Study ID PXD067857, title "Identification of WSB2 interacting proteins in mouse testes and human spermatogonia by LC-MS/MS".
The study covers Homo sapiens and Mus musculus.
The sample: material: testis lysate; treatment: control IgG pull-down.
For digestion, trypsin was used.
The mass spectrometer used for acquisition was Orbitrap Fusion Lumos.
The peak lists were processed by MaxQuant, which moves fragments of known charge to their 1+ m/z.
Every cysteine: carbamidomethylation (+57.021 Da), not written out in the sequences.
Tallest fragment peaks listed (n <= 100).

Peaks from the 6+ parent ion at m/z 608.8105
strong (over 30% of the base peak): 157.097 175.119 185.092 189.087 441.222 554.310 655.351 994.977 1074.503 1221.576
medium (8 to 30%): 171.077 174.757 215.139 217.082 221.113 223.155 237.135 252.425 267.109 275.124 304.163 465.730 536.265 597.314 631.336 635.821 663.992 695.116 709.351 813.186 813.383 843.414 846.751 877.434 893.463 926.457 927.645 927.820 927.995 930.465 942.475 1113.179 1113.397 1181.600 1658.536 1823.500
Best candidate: SPSELFAQHIVTIVHHVKEHHFGSSGMTLHER (prob. 0.90)
Molecular formula: C162H247N49O46S; Mass error: -0.6 ppm; Matched intensity: 65%; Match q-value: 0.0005; Residues whose order the peaks leave open: S1-P2, S3-I10, V11-V14, V17-H21, G23-S24, G26-M27
Identified fragments: a2 = 157.097, y1 = 175.119, b2 = 185.092, int(SE-CO) = 189.087, int(TI) = 215.139, int(SE) = 217.082, y3^2 = 221.113, int(VH) = 237.135, int(EH) = 267.109, int(HH) = 275.124, y2 = 304.163, y3 = 441.222, y8^2 = 465.730, y4 = 554.310, y5 = 655.351, y18^3 = 709.351, y7 = 843.414, y22^3 = 846.751, y16^2 = 926.457, y8 = 930.465, y17^2 = 994.977, y10 = 1074.503, y11 = 1221.576